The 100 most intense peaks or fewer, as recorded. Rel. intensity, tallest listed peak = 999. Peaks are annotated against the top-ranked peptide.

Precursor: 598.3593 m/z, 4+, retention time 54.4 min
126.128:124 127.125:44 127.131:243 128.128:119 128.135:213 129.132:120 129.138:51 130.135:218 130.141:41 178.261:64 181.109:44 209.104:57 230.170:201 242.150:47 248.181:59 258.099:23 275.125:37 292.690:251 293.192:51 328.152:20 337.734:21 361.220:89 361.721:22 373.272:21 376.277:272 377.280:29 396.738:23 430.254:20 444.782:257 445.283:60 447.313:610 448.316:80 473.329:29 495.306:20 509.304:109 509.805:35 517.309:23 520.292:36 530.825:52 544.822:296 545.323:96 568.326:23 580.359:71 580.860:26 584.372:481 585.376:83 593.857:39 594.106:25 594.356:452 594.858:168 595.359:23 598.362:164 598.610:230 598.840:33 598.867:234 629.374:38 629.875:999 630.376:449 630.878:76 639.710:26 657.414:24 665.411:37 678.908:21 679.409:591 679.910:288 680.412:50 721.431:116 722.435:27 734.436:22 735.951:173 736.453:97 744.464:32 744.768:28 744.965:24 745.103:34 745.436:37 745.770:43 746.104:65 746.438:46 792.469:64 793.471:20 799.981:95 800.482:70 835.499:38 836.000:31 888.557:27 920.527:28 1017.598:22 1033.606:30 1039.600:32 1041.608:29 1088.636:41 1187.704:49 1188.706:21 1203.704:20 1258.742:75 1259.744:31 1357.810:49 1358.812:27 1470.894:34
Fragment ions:
376.277: y1 +K[TMT6plex]
447.313: y2 +A
584.372: y3 +H
292.690: y3^2
721.431: y4 +H
361.220: y4^2
792.469: y5 +A
396.738: y5^2
920.527: y6 +Q
1033.606: y7 +L
517.309: y7^2
337.734: b2^2 +[TMT6plex]-SK[TMT6plex]
888.557: b4 +VD
444.782: b4^2
1017.598: b5 +E
509.304: b5^2
1088.636: b6 +A
544.822: b6^2
1187.704: b7 +V
594.356: b7^2
1258.742: b8 +A
629.875: b8^2
1357.810: b9 +V
679.409: b9^2
1470.894: b10 +L
735.951: b10^2
799.981: b11^2 +Q
835.499: b12^2 +A
678.908: y11-17^2
593.857: prec-18^4
594.106: prec-17^4
598.362: prec^4
181.109: internal AH-28
209.104: internal AH
242.150: internal LQ
275.125: internal HH
230.170: intact tag
126.128: reporter ion
127.125: reporter ion
127.131: reporter ion
128.128: reporter ion
128.135: reporter ion
129.132: reporter ion
129.138: reporter ion
130.135: reporter ion
130.141: reporter ion
293.192: y3^2+i
361.721: y4^2+i
377.280: y1+i
445.283: b4^2+i
448.316: y2+i
509.805: b5^2+i
545.323: b6^2+i
585.376: y3+i
594.858: b7^2+i
595.359: b7^2+2i
598.610: prec^4+i
630.376: b8^2+i
630.878: b8^2+2i
679.910: b9^2+i
680.412: b9^2+2i
722.435: y4+i
736.453: b10^2+i
793.471: y5+i
800.482: b11^2+i
836.000: b12^2+i
1188.706: b7+i
1259.744: b8+i
1358.812: b9+i
Top candidate: [TMT6plex]-SK[TMT6plex]VDEAVAVLQAHHAK[TMT6plex]
Match confidence: near certain, 99%
Other possibilities: none in contention
Elemental formula: C98[13C]12H183N26[15N]3O29 | Monoisotopic mass: 2389.4050 Da | Precursor mass error: +1.3 ppm | Share of listed intensity explained: 88% | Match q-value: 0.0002 | Measured neutral mass: 2389.408 Da | Stretches of unproven order: S1-K2, V3-D4

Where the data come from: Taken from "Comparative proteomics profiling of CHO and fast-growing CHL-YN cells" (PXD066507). The biological source of the sample is Cricetulus griseus. The study compares the proteomes of antibody-producing Chinese hamster lung (CHL-YN) cells, antibody-producing CHO-K1 cells and Chinese hamster lung tissue. The aim is to find which features of the fast-growing CHL-YN host come from the tissue and which are unique to the cell line. Biological triplicates of each group were TMT10plex-labelled, pooled and fractionated into 24 fractions, so each run holds all groups. Digestion was done with trypsin. Recorded with HCD fragmentation (instrument: Orbitrap Fusion Lumos).